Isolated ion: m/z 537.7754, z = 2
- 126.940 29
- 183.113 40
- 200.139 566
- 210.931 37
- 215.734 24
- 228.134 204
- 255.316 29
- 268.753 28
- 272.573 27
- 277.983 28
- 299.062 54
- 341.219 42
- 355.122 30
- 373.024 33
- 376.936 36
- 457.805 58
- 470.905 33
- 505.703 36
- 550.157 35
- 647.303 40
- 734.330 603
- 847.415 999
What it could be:
1. NLLSEENQK: 90%
Modified residues: none | Elemental formula: C44H75N13O18 | Precursor error: +0.9 ppm | Share of listed intensity explained: 81% | Bonds covered: 3 of 8 | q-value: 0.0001 | Neutral mass: 1073.536 Da
Annotated peaks:
ion	m/z
y7	847.415
y6	734.330
a2	200.139
b2	228.134
b3	341.219
y5	647.303

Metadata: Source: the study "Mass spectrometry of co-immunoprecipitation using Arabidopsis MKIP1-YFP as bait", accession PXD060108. Sample origin: Arabidopsis thaliana. Co-immunoprecipitation with anti-YFP beads coupled to shotgun proteomics was used to identify proteins bound to the plastid protein MKIP1 in Arabidopsis lines expressing MKIP1-YFP, with untransformed wild-type (Col-0) plants as controls. Three independent experiments with multiple replicate plants were analysed separately. Sample details: strain: Col-0; extract: anti-YFP co-immunoprecipitate. Cleaved with trypsin. Measurements were performed with Q Exactive as the instrument. Fragments with a clear isotope pattern were recalculated as singly charged ions.